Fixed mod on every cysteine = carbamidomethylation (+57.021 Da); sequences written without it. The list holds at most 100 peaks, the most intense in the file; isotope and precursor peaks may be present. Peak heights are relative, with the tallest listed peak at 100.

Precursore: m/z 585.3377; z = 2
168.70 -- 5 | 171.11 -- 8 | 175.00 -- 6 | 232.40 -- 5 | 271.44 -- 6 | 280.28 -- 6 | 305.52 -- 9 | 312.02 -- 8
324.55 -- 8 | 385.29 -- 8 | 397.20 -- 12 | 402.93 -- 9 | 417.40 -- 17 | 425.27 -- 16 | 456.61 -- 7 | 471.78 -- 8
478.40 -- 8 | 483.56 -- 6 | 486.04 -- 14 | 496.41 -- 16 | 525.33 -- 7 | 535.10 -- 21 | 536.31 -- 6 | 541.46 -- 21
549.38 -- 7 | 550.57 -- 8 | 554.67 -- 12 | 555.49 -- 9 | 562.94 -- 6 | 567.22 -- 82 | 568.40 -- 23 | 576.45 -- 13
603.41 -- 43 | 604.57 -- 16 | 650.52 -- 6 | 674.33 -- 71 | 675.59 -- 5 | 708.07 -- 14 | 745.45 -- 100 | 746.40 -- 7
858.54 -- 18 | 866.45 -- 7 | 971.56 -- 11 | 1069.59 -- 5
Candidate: TPLLAAWLER - 0.99
Modified residues: none | Formula: C55H88N14O14 | Theoretical neutral mass: 1168.6604 Da | Precursor mass error: +0.3 ppm | Intensity explained: 73% | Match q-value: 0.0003 | Observed mass: 1168.661 Da | Order taken from the database: none
Peak identities: 175.00 is y1 | 417.40 is y3 | 603.41 is y4 | 674.33 is y5 | 745.45 is y6 | 858.54 is y7 | 971.56 is y8 | 535.10 is y9 2+ | 312.02 is b3 | 425.27 is b4 | 496.41 is b5 | 567.22 is b6 | 866.45 is b8 | 478.40 is b5-H2O | 549.38 is b6-H2O | 171.11 is a2 | 397.20 is a4 | 576.45 is precursor-H2O 2+ | 568.40 is b6 isotope | 604.57 is y4 isotope | 746.40 is y6 isotope

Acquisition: Biological source: Oryza sativa. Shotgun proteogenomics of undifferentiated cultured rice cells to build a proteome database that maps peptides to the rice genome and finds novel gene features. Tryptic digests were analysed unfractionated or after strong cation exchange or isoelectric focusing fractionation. Conditions of this sample: material: undifferentiated cultured cells; extract: tryptic digest. Enzyme used for proteolysis: trypsin. Spectrometer: LTQ Orbitrap. MS2 resolution: low (0.5 m/z tolerance).